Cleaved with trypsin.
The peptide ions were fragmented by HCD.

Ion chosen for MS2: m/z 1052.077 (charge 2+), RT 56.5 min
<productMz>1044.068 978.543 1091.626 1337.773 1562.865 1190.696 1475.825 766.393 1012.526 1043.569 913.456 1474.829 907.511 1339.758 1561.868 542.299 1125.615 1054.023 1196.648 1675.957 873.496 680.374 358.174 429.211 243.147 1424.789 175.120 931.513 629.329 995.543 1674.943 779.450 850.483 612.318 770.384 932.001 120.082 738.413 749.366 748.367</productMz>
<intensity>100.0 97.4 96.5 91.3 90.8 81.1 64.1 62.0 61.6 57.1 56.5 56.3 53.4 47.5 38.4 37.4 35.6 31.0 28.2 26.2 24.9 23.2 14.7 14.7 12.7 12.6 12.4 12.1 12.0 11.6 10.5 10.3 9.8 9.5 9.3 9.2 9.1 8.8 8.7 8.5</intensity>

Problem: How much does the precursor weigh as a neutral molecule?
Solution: 2102.139 Da, found by subtracting 1.00728 from the m/z and multiplying the difference by 2.

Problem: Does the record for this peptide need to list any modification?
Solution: No modifications to list.

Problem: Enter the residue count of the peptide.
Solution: 20 residues in total.

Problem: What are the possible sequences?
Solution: NKDALSHFVIAGAVTGSLFR [0.99]

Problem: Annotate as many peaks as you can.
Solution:
ion	m/z
Imm-F	120.082
y1	175.120
b2	243.147
b3	358.174
b4	429.211
b5	542.299
b6	629.329
y6	680.374
b7-NH3	749.366
b7	766.393
y7	779.450
y8	850.483
y17 2+	873.496
y9	907.511
b8	913.456
y10	978.543
b9	1012.526
prec-NH3 2+	1043.569
prec-NH3 2+ iso1	1044.068
y11	1091.626
b10	1125.615
y12	1190.696
b11	1196.648
y13	1337.773
y14	1474.829
y14 iso1	1475.825
y15	1561.868
y16	1674.943

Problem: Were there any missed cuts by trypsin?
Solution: Yes; the enzyme missed 1, after K2.

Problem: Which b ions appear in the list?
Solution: b2, b3, b4, b5, b6, b7, b8, b9, b10 and b11.

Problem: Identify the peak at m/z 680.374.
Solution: Peak at m/z 680.374, assigned y6: the last 6 residues (TGSLFR), charge 1+.

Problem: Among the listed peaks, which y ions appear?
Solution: y1, y6, y7, y8, y9, y10, y11, y12, y13, y14, y15, y16 and y17.